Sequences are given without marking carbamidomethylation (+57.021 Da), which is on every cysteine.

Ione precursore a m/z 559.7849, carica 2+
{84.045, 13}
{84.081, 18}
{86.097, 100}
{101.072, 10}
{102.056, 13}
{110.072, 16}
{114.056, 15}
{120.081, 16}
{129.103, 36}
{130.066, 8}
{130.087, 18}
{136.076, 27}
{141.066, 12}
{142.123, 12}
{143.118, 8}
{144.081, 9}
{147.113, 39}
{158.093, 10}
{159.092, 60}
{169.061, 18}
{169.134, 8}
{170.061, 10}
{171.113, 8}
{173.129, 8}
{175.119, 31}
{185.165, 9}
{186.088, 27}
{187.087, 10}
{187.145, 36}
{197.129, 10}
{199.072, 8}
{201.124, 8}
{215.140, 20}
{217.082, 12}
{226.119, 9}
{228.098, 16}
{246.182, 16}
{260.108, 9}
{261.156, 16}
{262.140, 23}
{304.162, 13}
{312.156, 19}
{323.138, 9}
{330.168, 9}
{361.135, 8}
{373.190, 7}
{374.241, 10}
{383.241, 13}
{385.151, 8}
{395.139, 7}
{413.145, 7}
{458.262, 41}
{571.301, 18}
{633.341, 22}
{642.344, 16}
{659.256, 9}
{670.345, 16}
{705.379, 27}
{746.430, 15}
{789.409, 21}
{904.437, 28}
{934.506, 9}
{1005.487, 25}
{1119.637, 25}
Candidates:
* ITDFAGMHVK - 99%
Calculated mass: 1117.5590 Da; Mass error: -3.4 ppm; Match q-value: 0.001; Source protein: Isoleucine--tRNA ligase, cytoplasmic (SMACR_07812, A0A8S8ZH26); Residues: 358-367; Protein's organism: Sordaria macrospora
Interpreted peaks: [(147.113, "y1 +K"), (246.182, "y2 +V"), (383.241, "y3 +H"), (571.301, "y5 +GM"), (642.344, "y6 +A"), (789.409, "y7 +F"), (904.437, "y8 +D"), (1005.487, "y9 +T"), (215.140, "b2 +IT"), (330.168, "b3 +D"), (129.103, "y1-H2O"), (130.087, "y1-NH3"), (197.129, "b2-H2O"), (312.156, "b3-H2O"), (187.145, "a2"), (260.108, "AGM internal"), (84.081, "immonium K-NH3"), (86.097, "immonium L/I"), (110.072, "immonium H"), (120.081, "immonium F")]

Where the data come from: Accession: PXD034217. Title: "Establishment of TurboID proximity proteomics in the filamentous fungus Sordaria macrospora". The sample originates from Sordaria macrospora. Sample details: material: mycelium; medium: Sordaria Westergaard's medium with 50 nM biotin and 40 mg/L arginine; time: 4 days growth; treatment: biotin boost 10 µM, 30 min; extract: biotin affinity purification (Strep-Tactin). The enzyme used for digestion was trypsin. Measurements were performed with Q Exactive HF as the instrument. Note that fragments of known charge are reported as if singly charged.